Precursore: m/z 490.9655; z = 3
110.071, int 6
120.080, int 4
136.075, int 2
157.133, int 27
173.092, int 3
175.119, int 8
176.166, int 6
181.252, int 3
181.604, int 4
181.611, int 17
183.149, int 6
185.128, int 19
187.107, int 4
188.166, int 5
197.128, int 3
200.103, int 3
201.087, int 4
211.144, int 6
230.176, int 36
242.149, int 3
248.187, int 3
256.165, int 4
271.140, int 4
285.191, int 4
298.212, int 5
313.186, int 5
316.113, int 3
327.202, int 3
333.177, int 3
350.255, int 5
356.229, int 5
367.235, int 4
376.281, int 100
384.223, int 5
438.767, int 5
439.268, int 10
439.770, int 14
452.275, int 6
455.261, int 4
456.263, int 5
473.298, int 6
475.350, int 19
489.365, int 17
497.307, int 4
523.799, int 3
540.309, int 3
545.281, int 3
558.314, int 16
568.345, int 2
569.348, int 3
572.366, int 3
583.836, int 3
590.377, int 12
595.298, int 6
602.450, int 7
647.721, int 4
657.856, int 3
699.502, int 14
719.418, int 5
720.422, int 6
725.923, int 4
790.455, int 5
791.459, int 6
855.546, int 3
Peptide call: AILAAAGIAEDVK[TMT6plex]
Conf.: 99%
Mods: a TMT 6/10/11-plex tag on K13
Mass error: +6.1 ppm
Share of listed intensity explained: 43%
Backbone bonds with an ion: 8 of 12
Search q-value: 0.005
Source protein: Small ribosomal subunit protein uS13 (rpsM, P0A7T1)
Location: 32-44
Species: Escherichia coli
Precursor neutral mass: 1469.875 Da
Order not fixed by the main ion series: A1-I2, A4-G7
Assignments: 376.281 is y1, 157.133 is a2, 185.128 is b2, 475.350 is y2, 590.377 is y3, 452.275 is y6^2, 790.455 is y5, 719.418 is y4, 298.212 is b3, 256.165 is internal LAA, 271.140 is internal AAAG, 242.149 is internal AGI, 327.202 is internal LAAA, 316.113 is internal AED, 572.366 is y3-H2O, 200.103 is internal AAG, 568.345 is b7

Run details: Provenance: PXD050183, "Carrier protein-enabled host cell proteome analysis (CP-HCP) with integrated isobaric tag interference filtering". Organism: Escherichia coli. Proteins were subjected to digestion with trypsin. Data were collected with HCD fragmentation on Orbitrap Fusion.